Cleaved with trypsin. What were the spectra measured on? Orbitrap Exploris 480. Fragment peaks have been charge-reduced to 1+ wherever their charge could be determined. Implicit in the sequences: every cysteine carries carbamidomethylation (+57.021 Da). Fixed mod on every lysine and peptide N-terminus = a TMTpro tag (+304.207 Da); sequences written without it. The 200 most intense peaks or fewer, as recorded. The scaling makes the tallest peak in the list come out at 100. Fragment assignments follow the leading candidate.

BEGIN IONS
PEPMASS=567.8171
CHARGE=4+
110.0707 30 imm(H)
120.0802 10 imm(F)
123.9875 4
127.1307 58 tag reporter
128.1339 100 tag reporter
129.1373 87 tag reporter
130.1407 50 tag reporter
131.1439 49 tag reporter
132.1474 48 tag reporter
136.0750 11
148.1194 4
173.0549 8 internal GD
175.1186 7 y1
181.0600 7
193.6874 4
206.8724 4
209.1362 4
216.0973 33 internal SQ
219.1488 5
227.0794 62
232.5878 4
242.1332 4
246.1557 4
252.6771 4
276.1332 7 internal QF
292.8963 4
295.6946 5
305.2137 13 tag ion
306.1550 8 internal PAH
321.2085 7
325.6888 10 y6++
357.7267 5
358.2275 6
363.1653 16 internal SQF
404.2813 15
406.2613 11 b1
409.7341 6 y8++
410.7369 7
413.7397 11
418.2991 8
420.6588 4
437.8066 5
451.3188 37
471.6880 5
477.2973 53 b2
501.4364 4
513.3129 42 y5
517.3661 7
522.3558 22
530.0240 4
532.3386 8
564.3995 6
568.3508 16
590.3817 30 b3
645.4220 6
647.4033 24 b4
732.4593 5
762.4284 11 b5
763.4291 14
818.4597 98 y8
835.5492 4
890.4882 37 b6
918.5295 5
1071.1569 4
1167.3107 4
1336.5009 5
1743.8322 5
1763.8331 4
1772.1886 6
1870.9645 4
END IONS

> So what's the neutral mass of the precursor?
It comes to 2267.239 Da, via (m/z − 1.00728) × 4.

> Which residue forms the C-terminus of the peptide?
R (arginine).

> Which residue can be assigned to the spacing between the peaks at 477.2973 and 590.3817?
Gap of 113.0844 observed, consistent with residue mass 113.0841 for leucine or isoleucine (L/I).

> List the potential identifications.
1) TALGDQVSQFVPAHPIAGR [0.99]

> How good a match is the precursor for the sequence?
The calculated m/z equals 567.8160; accordingly, the error equals +2.0 ppm.